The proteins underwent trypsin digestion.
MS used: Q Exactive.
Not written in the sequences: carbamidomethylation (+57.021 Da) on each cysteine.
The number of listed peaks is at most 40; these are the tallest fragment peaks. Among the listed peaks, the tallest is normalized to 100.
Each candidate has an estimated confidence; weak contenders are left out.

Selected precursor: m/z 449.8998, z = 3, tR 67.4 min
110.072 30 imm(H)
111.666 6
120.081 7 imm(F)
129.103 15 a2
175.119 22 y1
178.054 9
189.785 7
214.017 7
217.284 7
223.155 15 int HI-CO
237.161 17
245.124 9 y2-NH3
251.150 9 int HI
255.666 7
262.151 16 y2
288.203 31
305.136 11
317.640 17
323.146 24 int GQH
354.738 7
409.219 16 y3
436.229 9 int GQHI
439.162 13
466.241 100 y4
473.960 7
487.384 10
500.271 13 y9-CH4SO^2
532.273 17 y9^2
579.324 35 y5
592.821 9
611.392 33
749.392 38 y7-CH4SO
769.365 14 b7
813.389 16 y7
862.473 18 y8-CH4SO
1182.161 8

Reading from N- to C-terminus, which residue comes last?
Arginine, R.

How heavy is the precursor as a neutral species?
Using (m/z − 1.00728) × 3, the mass is 1346.678 Da.

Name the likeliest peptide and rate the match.
1. VGQHISM[Oxidation]IGFSR (firm, 99%)